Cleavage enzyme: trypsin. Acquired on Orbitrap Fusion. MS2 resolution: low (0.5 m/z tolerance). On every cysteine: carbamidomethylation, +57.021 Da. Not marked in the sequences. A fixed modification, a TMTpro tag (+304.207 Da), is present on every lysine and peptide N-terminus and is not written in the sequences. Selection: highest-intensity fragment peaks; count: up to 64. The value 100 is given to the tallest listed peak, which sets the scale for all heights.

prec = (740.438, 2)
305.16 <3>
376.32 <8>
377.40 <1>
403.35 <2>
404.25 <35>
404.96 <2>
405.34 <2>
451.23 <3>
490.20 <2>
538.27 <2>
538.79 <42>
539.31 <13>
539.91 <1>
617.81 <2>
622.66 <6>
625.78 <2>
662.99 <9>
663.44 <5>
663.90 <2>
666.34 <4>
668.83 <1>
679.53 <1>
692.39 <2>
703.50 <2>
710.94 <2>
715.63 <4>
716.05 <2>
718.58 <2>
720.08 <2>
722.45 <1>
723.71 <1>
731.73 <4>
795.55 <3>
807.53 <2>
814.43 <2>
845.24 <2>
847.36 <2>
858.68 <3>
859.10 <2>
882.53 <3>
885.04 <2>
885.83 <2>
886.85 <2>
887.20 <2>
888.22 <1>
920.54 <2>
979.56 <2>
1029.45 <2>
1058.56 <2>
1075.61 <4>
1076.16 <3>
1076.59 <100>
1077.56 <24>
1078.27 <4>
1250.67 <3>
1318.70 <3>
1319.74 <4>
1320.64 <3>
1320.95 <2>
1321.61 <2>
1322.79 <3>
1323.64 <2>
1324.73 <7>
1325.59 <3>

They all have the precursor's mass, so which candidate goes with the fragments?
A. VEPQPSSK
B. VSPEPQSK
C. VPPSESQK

C, which is VPPSESQK. The matched b and y ions number 8 for A, 8 for B and 11 for C.

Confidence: confident, 99%
Explained peaks:
451.23	y(1)
666.34	y(3)
795.55	y(4)
882.53	y(5)
979.56	y(6)
1076.59	y(7)
538.79	y(7) 2+
404.25	b(1)
814.43	b(5)
376.32	a(1)
1077.56	y(7) iso1